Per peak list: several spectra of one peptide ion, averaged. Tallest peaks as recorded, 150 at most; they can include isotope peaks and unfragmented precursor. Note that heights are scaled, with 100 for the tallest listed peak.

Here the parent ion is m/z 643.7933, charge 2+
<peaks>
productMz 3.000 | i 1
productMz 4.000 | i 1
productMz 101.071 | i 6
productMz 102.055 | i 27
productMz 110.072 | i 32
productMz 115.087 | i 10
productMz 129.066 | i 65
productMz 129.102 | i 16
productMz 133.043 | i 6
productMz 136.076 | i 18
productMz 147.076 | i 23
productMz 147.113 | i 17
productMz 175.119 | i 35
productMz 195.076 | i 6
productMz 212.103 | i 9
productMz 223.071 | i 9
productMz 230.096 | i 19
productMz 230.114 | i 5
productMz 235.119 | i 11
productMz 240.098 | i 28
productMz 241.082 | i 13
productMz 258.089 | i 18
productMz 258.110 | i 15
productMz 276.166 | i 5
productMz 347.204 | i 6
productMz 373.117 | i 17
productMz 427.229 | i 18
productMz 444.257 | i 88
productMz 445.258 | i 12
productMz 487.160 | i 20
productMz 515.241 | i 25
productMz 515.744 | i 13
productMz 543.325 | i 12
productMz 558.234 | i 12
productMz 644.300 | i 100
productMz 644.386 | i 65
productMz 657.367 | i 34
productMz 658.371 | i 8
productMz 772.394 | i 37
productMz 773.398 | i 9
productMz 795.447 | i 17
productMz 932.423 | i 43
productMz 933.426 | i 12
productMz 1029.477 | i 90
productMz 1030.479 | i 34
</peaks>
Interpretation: EQPC[+57.0215]DNVPATR (near certain, 99%)
Mods: carbamidomethylation on C4 | Intensity explained: 61% | Cleavages seen: 9 of 10 | From protein: Periplasmic trehalase (treA, P13482) | Location: 536-546 | Order not fixed by the main ion series: E1-Q2
What each peak is: y9 1029.477, y4 444.257, y8 932.423, y7 772.394, y1 175.119, y6 657.367, y9+i 1030.479, b2-18 240.098, a1 102.055, y9(2+) 515.241, internal-PC[+57.0215]DN 487.160, internal-PC[+57.0215]-28 230.096, y4-17 427.229, internal-PC[+57.0215] 258.089, internal-PC[+57.0215]D 373.117, b2 258.110, b2-17 241.082, y9(2+)+i 515.744, y5 543.325, y4+i 445.258, y8+i 933.426, y7+i 773.398, y6+i 658.371, Imm-Q 101.071, y3 347.204, Imm-C(cam) 133.043, y2 276.166, a2 230.114

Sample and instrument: organism=Escherichia coli. These are HCD spectra.